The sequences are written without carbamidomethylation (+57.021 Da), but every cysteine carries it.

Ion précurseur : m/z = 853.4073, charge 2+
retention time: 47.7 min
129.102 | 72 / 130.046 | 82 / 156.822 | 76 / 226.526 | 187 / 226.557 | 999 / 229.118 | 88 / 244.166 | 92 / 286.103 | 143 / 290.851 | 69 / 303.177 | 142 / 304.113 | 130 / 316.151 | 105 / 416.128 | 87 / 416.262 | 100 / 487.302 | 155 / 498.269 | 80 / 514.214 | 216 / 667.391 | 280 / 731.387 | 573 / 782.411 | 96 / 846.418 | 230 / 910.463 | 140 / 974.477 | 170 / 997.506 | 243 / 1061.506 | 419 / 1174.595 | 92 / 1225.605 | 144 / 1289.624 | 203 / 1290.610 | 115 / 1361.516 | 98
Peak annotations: 229.118 = internal-LD, 286.103 = b3-18, 303.177 = y2, 304.113 = b3, 316.151 = internal-SLD, 416.262 = y3, 487.302 = y4, 514.214 = b5-18, 667.391 = y6-64, 731.387 = y6, 846.418 = y7, 974.477 = y8, 997.506 = y9-64, 1061.506 = y9, 1174.595 = y10, 1289.624 = y11
ID: ESSLDLSQDPM[Oxidation]AIQR [confident, 99%]
Modifications: oxidation on M11 | Calculated monoisotopic mass: 1704.7989 Da | Intensity explained: 58% | Protein: Iron-sulfur cluster biogenesis chaperone, mitochondrial (FOMPIDRAFT_1044710, S8G810) | Location: 279-293

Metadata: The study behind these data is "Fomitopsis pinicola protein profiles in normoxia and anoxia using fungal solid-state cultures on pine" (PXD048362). This one is from Fomitopsis pinicola. The protease here was trypsin. Which instrument? Orbitrap Exploris 480.